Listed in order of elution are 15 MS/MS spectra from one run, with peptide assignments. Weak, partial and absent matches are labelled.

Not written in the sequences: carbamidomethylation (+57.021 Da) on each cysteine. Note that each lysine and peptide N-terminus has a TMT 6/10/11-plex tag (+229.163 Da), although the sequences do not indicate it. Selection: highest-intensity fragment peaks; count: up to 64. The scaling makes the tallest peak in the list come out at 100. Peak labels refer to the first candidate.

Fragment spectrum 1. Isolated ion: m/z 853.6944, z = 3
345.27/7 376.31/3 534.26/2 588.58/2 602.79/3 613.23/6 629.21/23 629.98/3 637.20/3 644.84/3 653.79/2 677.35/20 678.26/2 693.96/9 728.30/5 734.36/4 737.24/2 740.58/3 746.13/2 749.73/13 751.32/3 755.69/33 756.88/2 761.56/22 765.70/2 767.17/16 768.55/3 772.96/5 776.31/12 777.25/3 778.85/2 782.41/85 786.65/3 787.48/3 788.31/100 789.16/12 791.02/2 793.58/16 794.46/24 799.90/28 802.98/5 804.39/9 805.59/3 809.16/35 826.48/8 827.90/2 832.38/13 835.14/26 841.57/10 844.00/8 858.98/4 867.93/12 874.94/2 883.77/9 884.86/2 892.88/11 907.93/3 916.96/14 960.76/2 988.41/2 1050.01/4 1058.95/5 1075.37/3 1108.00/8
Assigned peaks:
376.31 → y1
677.35 → y4
988.41 → y7
1075.37 → y8
916.96 → y14^2
1108.00 → y18^2
345.27 → b1
602.79 → b9^2
826.48 → y5-H2O
867.93 → y14-H3PO4^2
1058.95 → y18-H3PO4^2
637.20 → b10-H3PO4^2
693.96 → b11-H3PO4^2
737.24 → b12-H3PO4^2
809.16 → b14-H3PO4^2
892.88 → b15-H3PO4^2
629.21 → b5-H3PO4 or y10-H3PO4^2
678.26 → y4 iso1
Candidate sequences:
  DGSGT[Phospho]PSRHS[Phospho]LSGSS[Phospho]PGM[Oxidation]K - 65%
  DGS[Phospho]GTPSRHS[Phospho]LSGSS[Phospho]PGM[Oxidation]K - 15%
  something else - 20%

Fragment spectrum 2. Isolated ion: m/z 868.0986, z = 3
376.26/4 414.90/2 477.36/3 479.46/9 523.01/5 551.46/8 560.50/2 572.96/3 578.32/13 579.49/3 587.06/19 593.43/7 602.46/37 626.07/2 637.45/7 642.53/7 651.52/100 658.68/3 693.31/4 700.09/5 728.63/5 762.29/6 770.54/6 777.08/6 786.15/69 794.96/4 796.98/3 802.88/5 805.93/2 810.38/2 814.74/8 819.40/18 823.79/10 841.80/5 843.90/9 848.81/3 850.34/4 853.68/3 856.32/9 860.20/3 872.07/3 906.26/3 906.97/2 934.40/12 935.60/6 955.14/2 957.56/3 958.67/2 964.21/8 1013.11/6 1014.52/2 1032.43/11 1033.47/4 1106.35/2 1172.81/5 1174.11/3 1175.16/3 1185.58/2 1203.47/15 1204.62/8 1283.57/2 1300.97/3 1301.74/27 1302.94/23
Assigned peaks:
376.26 → y1
477.36 → y2
578.32 → y3
693.31 → y4
1032.43 → y7
823.79 → y14^2
957.56 → b5
479.46 → b5^2
551.46 → b7^2
1172.81 → b8
587.06 → b8^2
1301.74 → b9
700.09 → b10^2
728.63 → b11^2
786.15 → b12^2
872.07 → b14^2
1013.11 → b16^2
762.29 → y5-H3PO4
934.40 → y7-H3PO4
1203.47 → y10-H3PO4
602.46 → y10-H3PO4^2 or y9^2
651.52 → b9^2 or y10^2
579.49 → y3 iso1
958.67 → b5 iso1
1033.47 → y7 iso1
Candidate sequences:
  KAGLESGAEPGDGDS[Phospho]DTTK - 99%
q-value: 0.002
Peptide ends: one end was not made by the enzyme

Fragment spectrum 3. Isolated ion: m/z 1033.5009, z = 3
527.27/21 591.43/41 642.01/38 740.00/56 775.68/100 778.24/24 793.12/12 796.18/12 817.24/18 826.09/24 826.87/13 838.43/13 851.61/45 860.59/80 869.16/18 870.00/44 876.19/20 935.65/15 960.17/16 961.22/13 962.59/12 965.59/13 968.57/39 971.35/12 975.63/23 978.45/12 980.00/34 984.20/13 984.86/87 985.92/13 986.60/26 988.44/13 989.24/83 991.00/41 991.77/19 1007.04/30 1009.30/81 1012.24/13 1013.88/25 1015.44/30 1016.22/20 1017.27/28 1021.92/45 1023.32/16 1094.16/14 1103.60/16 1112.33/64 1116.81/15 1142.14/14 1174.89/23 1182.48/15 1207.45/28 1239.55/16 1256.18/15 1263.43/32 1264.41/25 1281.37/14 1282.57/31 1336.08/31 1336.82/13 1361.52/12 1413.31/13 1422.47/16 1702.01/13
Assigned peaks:
876.19 → y8
991.00 → y9
527.27 → b3
591.43 → b7^2
1282.57 → b8
642.01 → b8^2
740.00 → b10^2
826.09 → b12^2
968.57 → b15^2
1112.33 → b18^2
1336.08 → b23^2
778.24 → y8-H3PO4
775.68 → y15^2 or b11^2
860.59 → y17^2 or b13-H2O^2
1361.52 → y13 or b9-H2O
Candidate sequences:
  PAEKPAETPVATSPTATDSTSGDS[Phospho]SR - 30%
  PAEKPAETPVATSPTATDSTSGDSS[Phospho]R - 25%
  PAEKPAETPVATSPTATDSTS[Phospho]GDSSR - 20%
  PAEKPAETPVATSPTATDS[Phospho]TSGDSSR - 10%

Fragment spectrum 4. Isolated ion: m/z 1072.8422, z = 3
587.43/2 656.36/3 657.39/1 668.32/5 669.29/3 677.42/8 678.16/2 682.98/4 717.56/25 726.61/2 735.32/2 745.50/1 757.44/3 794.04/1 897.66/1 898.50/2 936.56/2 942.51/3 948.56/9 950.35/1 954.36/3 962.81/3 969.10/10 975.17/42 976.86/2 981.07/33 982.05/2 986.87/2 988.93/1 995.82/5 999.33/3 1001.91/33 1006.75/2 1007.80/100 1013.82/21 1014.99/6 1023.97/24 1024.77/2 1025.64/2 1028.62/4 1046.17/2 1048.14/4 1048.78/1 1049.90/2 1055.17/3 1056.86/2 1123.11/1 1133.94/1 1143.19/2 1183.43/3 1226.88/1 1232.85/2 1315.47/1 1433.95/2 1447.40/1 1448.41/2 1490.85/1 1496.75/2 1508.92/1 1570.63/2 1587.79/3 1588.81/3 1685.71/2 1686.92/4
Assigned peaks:
898.50 → y6
999.33 → y7
587.43 → b1
1007.80 → b5
682.98 → b6^2
1587.79 → y13-H3PO4
656.36 → b2-H3PO4
1433.95 → b7-H3PO4
948.56 → b11-H3PO4^2
717.56 → b7-H3PO4^2 or y5-H2O
657.39 → b2-H3PO4 iso1
Candidate sequences:
  KS[Phospho]PVGKS[Phospho]PPS[Phospho]TGS[Phospho]TYGSSQK - 60%
  KS[Phospho]PVGKS[Phospho]PPST[Phospho]GS[Phospho]TYGSSQK - 15%
  KS[Phospho]PVGKS[Phospho]PPS[Phospho]TGST[Phospho]YGSSQK - 10%
  KS[Phospho]PVGKS[Phospho]PPS[Phospho]T[Phospho]GSTYGSSQK - 5%

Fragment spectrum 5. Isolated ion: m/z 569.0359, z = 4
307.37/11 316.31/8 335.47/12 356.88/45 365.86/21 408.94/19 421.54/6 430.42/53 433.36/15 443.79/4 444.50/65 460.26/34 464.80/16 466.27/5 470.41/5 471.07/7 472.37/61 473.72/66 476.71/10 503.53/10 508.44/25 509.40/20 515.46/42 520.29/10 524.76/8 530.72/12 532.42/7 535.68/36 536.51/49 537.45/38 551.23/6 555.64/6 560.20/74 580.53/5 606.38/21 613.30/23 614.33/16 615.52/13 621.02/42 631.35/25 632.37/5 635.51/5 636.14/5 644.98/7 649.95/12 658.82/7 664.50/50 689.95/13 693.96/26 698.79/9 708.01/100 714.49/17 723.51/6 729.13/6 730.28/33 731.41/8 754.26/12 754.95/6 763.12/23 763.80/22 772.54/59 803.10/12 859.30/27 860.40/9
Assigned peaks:
433.36 → y2
532.42 → y3
444.50 → y6^2
621.02 → y9^2
664.50 → y10^2
708.01 → y11^2
472.37 → y11^3
772.54 → y12^2
515.46 → y12^3
631.35 → b5
730.28 → b6
859.30 → b7
693.96 → b12^2
803.10 → b14^2
658.82 → y11-H3PO4^2
723.51 → y12-H3PO4^2
613.30 → b5-H2O
644.98 → b12-H3PO4^2
632.37 → b5 iso1
731.41 → b6 iso1
860.40 → b7 iso1
Candidate sequences:
  SGVASVESSS[Phospho]GEAFHVGK - 35%
  SGVASVESS[Phospho]SGEAFHVGK - 30%
  SGVASVES[Phospho]SSGEAFHVGK - 30%

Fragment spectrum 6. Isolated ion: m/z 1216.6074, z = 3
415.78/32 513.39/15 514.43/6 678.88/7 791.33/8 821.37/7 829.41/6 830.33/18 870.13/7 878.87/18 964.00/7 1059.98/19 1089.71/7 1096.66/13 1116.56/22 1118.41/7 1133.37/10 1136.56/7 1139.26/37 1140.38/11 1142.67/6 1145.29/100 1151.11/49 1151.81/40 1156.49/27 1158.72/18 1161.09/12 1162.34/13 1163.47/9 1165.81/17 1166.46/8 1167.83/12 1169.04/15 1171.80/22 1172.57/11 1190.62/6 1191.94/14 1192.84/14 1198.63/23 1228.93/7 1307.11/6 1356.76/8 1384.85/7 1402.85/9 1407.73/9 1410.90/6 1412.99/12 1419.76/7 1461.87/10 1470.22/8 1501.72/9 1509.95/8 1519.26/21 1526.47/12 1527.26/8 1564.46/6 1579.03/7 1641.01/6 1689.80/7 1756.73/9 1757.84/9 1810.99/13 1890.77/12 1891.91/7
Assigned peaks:
415.78 → y3^2
1356.76 → y7
678.88 → y7^2
1756.73 → y11
878.87 → y11^2
964.00 → y13^2
1419.76 → y23^2
1519.26 → y25^2
1890.77 → b17
1410.90 → y23-H2O^2
1509.95 → y25-H2O^2
513.39 → b3-H3PO4
791.33 → b5-H2O
1407.73 → b13-H3PO4
514.43 → b3-H3PO4 iso1
1757.84 → y11 iso1
1891.91 → b17 iso1
Candidate sequences:
  TLS[Phospho]PTPASATAPTSQGIPTSDEEST[Phospho]PKK via the M+1 peak - 55%
  TLS[Phospho]PTPASATAPTSQGIPTSDEES[Phospho]TPKK via the M+1 peak - 15%
  T[Phospho]LSPTPASATAPTSQGIPTSDEEST[Phospho]PKK via the M+1 peak - 5%
  something else - 25%

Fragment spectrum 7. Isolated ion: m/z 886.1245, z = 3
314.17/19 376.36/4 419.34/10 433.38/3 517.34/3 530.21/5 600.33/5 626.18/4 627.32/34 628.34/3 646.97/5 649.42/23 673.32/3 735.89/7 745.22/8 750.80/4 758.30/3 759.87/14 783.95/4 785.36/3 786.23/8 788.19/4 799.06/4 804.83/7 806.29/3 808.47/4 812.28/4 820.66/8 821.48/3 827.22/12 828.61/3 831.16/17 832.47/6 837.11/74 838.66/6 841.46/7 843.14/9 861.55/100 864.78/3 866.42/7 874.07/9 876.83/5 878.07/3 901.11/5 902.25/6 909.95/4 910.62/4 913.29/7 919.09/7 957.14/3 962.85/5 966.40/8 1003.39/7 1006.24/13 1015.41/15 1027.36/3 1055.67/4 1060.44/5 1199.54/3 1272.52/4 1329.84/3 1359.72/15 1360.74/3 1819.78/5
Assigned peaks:
376.36 → y1
530.21 → y3
627.32 → y4
314.17 → y4^2
837.11 → y6
419.34 → y6^2
517.34 → y8^2
649.42 → y10^2
799.06 → y13^2
827.22 → y14^2
913.29 → y16^2
962.85 → y17^2
831.16 → b7
902.25 → b8
1003.39 → b9
1060.44 → b10
1272.52 → b12
1359.72 → b13
1819.78 → b17
1199.54 → y10-H3PO4
600.33 → y10-H3PO4^2
861.55 → b17-H3PO4^2
909.95 → b18-H3PO4^2
966.40 → b19-H3PO4^2
1006.24 → y18^2 or b19-H2O^2
1015.41 → b19^2 or b20-H3PO4^2
628.34 → y4 iso1
1360.74 → b13 iso1
Candidate sequences:
  EGGTASVATGPDSPS[Phospho]PVPLPPGK - 98%
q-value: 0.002

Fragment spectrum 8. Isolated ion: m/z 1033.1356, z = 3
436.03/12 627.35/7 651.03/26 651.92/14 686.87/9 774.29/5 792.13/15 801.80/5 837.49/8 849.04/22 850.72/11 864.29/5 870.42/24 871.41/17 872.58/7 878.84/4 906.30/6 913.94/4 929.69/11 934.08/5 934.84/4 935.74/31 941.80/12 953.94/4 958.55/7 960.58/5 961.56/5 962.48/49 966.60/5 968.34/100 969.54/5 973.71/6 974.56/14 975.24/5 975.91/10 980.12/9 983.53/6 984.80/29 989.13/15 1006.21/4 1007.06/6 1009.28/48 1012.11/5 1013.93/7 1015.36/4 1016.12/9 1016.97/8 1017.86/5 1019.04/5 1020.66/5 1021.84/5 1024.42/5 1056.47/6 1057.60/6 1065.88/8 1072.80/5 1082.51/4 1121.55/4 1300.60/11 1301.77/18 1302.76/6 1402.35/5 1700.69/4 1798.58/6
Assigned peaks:
870.42 → y5
436.03 → y5^2
983.53 → y6
1300.60 → y9
651.03 → y9^2
686.87 → y10^2
1402.35 → b9
837.49 → b5-H3PO4
850.72 → b13-H3PO4^2
1009.28 → b16-H3PO4^2
1065.88 → b17-H3PO4^2
Candidate sequences:
  RS[Phospho]QSS[Phospho]S[Phospho]QGDNPLAPGYLPPHYK - 10%
  RSQS[Phospho]S[Phospho]S[Phospho]QGDNPLAPGYLPPHYK - 10%
  RS[Phospho]QS[Phospho]SS[Phospho]QGDNPLAPGYLPPHYK - 5%
  RS[Phospho]QS[Phospho]S[Phospho]SQGDNPLAPGYLPPHYK - 5%
  something else - 70%

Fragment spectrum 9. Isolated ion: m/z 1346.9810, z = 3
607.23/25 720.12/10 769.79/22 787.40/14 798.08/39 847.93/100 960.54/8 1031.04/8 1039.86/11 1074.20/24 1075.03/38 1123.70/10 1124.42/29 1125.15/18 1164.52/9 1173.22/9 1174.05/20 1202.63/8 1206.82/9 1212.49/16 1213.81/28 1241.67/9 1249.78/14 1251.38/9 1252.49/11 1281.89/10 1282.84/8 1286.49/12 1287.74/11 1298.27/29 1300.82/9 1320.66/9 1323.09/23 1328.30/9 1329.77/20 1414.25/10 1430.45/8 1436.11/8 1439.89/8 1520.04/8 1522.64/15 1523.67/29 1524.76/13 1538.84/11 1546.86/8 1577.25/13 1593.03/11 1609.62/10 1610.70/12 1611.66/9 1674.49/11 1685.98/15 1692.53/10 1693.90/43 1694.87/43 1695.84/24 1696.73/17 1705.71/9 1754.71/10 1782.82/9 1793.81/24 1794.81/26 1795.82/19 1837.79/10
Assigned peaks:
1164.52 → y9
1522.64 → y13
1609.62 → y14
1696.73 → y15
1793.81 → y16
1124.42 → y20^2
1173.22 → y21^2
1300.82 → y24^2
787.40 → b3
720.12 → b10^2
798.08 → b12^2
1693.90 → b13
847.93 → b13^2
1039.86 → b17^2
1577.25 → y31-H3PO4^2
1074.20 → b18-H3PO4^2
1249.78 → b21-H2O^2
1298.27 → b22-H2O^2
1610.70 → y14 iso1
1694.87 → b13 iso1
1794.81 → y16 iso1
Candidate sequences:
  EAKPGAAEPEVGVPSSLS[Phospho]PSSPSSSWTETDVEER via the M+1 peak - 70%
  EAKPGAAEPEVGVPSS[Phospho]LSPSSPSSSWTETDVEER via the M+1 peak - 10%
  EAKPGAAEPEVGVPS[Phospho]SLSPSSPSSSWTETDVEER via the M+1 peak - 5%

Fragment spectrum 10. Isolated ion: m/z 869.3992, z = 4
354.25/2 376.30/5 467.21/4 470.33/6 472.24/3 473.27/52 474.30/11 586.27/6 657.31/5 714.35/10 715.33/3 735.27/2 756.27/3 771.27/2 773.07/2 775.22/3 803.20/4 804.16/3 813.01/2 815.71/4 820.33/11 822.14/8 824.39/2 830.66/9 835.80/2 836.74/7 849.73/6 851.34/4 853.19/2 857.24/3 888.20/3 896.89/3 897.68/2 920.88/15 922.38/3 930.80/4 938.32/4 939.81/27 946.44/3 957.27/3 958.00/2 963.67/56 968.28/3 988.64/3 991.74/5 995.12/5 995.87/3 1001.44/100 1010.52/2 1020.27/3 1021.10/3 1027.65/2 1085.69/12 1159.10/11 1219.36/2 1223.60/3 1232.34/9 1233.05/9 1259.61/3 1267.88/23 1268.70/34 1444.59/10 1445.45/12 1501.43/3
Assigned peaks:
376.30 → y1
473.27 → y2
586.27 → y3
657.31 → y4
714.35 → y5
470.33 → y8^2
1010.52 → y9
756.27 → b4
938.32 → b12^2
1085.69 → b14^2
1159.10 → b15^2
1232.34 → b16^2
1444.59 → b22^2
1267.88 → b17^2 or b18-H3PO4^2
715.33 → y5 iso1
Candidate sequences:
  EDDS[Phospho]KDNDSESDYMFM[Oxidation]APGAGAIPK via the M+1 peak - 35%
  EDDSKDNDS[Phospho]ESDYMFM[Oxidation]APGAGAIPK via the M+1 peak - 30%
  EDDSKDNDSES[Phospho]DYMFM[Oxidation]APGAGAIPK via the M+1 peak - 20%
  EDDSKDNDS[Phospho]ESDYM[Oxidation]FMAPGAGAIPK via the M+1 peak - 5%

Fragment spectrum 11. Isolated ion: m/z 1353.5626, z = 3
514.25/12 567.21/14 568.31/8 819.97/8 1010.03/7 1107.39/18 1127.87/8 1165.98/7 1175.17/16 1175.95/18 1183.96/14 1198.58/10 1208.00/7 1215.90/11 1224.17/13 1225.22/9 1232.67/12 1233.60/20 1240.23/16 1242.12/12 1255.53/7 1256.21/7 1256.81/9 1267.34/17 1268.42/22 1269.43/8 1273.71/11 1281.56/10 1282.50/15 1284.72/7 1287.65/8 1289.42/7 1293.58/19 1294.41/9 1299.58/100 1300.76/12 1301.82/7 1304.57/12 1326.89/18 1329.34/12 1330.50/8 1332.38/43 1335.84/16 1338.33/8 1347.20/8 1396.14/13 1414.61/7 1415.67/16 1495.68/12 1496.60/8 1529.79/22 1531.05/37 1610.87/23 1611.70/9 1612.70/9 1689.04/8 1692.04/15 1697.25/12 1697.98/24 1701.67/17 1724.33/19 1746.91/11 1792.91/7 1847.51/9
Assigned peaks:
567.21 → y5
1267.34 → y11
1495.68 → y13
514.25 → b2
1299.58 → b9
1414.61 → b10
1529.79 → b11
1224.17 → b18^2
1338.33 → b20^2
1255.53 → y21-H2O^2
1175.17 → b18-H3PO4^2
1232.67 → b19-H3PO4^2
1281.56 → b19^2 or b9-H2O
1610.87 → y27^2 or y14
1300.76 → b9 iso1
1496.60 → y13 iso1
Candidate sequences:
  FHPEPYGLEDDQRS[Phospho]MGYDDLDYGM[Oxidation]MSDYGTAR via the M+2 peak - 40%
  FHPEPYGLEDDQRS[Phospho]MGYDDLDYGMM[Oxidation]SDYGTAR via the M+2 peak - 30%
  FHPEPYGLEDDQ[Deamidated]RS[Phospho]MGYDDLDYGM[Oxidation]MSDYGTAR via the M+1 peak - 15%

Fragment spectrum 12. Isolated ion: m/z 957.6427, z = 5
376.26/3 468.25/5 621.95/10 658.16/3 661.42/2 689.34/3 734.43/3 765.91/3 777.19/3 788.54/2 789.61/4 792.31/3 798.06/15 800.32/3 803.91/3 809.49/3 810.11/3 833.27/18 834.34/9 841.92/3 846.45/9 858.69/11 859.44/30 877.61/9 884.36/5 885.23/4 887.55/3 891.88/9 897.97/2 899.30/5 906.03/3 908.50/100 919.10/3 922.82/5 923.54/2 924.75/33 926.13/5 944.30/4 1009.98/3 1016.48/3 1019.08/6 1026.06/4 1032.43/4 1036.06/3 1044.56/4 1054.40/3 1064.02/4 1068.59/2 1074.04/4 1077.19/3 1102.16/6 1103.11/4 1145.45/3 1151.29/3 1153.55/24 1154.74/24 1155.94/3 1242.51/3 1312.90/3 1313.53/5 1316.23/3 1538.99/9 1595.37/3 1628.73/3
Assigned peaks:
376.26 → y1
846.45 → y6
798.06 → y12^2
1077.19 → y17^2
1316.23 → b21^2
1538.99 → b25^2
468.25 → b2-NH3
887.55 → b6-H2O
877.61 → a6
Candidate sequences:
  VRSSDMDQQEDMISGVENS[Phospho]NVSENDIPFNVQYPGQTSK via the M+1 peak - 20%
  VRSSDMDQQEDMIS[Phospho]GVENSNVSENDIPFNVQYPGQTSK via the M+1 peak - 15%
  VRSSDMDQQEDMISGVENSNVS[Phospho]ENDIPFNVQYPGQTSK via the M+1 peak - 10%
  VRSS[Phospho]DMDQQEDMISGVENSNVSENDIPFNVQYPGQTSK via the M+1 peak - 5%
  something else - 50%

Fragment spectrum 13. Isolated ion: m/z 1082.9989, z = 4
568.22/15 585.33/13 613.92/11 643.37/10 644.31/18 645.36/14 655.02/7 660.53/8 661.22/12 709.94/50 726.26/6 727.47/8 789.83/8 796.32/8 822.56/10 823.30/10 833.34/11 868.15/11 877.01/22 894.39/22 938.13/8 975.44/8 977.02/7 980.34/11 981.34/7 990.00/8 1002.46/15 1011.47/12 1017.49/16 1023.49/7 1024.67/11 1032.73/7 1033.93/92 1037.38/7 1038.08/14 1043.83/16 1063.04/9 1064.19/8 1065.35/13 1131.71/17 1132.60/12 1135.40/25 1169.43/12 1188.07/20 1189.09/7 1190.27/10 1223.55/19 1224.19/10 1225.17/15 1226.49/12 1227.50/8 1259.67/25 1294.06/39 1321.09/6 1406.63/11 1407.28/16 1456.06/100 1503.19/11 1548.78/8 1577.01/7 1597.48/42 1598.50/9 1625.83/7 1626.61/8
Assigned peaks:
568.22 → y4
655.02 → y5
726.26 → y6
894.39 → y8
1135.40 → y11
709.94 → y13^2
1033.93 → y19^2
1503.19 → y29^2
1169.43 → b8
585.33 → b8^2
1226.49 → b9
613.92 → b9^2
789.83 → b13^2
833.34 → b14^2
877.01 → b15^2
990.00 → b17^2
1131.71 → b20^2
1188.07 → b21^2
1456.06 → b26^2
1597.48 → b28^2
796.32 → y8-H3PO4
980.34 → y10-H3PO4
1037.38 → y11-H3PO4
1626.61 → y15-H2O
1294.06 → b24-H3PO4^2
1406.63 → b26-H3PO4^2
1577.01 → b29-H3PO4^2
661.22 → y12^2 or y13-H3PO4^2
1223.55 → y12-H3PO4 or b22^2
1227.50 → b9 iso1
Candidate sequences:
  QSHFPETLGPPSASSPESPVLAAS[Phospho]PEPWGPSPAASPES[Phospho]R via the M+1 peak - 40%
  QSHFPETLGPPSASSPESPVLAAS[Phospho]PEPWGPSPAAS[Phospho]PESR via the M+1 peak - 25%
  QSHFPETLGPPSASSPES[Phospho]PVLAASPEPWGPSPAASPES[Phospho]R via the M+1 peak - 15%
  QSHFPETLGPPSASSPES[Phospho]PVLAASPEPWGPSPAAS[Phospho]PESR via the M+1 peak - 10%

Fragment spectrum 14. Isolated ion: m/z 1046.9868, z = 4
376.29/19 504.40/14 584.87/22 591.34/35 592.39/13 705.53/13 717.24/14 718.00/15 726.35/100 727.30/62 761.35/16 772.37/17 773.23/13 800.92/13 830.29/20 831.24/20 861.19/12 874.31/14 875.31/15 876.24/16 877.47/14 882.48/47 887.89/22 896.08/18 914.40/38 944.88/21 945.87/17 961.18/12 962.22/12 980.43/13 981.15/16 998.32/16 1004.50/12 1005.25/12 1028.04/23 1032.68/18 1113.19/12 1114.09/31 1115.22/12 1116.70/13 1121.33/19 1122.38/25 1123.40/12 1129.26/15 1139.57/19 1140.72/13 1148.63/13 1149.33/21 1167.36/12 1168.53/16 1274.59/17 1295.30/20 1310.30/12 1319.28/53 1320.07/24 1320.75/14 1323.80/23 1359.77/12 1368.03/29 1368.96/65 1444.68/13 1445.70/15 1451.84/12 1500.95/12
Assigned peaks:
376.29 → y1
504.40 → y2
591.34 → y3
1168.53 → y8
584.87 → y8^2
1451.84 → y11
726.35 → y11^2
1149.33 → y18^2
874.31 → b6
1121.33 → b8
1444.68 → b11
980.43 → b16^2
1368.03 → b22^2
761.35 → b5 or y5
592.39 → y3 iso1
Candidate sequences:
  TLDSDISCPLLESDLAY[Phospho]SDDDVPSVYEN[Deamidated]GLSQK - 90%

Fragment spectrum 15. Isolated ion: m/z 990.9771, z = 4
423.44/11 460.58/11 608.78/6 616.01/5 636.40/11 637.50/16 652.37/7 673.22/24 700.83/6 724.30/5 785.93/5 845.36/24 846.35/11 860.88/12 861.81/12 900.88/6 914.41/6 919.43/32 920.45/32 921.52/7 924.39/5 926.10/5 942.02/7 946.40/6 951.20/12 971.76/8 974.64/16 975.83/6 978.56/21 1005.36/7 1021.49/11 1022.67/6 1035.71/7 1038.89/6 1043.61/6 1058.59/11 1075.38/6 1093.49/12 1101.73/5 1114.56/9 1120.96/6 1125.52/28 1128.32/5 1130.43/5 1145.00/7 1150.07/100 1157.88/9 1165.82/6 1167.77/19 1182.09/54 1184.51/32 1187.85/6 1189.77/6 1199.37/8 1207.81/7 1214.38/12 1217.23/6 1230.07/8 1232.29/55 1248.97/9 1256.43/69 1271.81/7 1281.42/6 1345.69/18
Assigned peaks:
845.36 → y5
423.44 → y5^2
974.64 → y6
1271.81 → y9
636.40 → y9^2
1114.56 → y17^2
1187.85 → y18^2
460.58 → b2
1189.77 → a9
846.35 → y5 iso1
975.83 → y6 iso1
Candidate sequences:
  ETINNLDTSSS[Phospho]DFTILQEIEEPSLEPENEK via the M+1 peak - 15%
  ETINNLDTSS[Phospho]SDFTILQEIEEPSLEPENEK via the M+1 peak - 15%
  ETINNLDTS[Phospho]SSDFTILQEIEEPSLEPENEK via the M+1 peak - 10%
  ETINNLDTSSSDFT[Phospho]ILQEIEEPSLEPENEK via the M+1 peak - 5%
  something else - 55%

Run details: The material is from Homo sapiens. Recorded for this sample: strain: HEK293T; material: cells; extract: phosphopeptide enrichment (Fe-NTA); fraction: 5. Proteins were subjected to digestion with trypsin. MS instrument: Orbitrap Fusion Lumos | fragmentation: CID. Expect fragment mass errors of up to 0.5 m/z.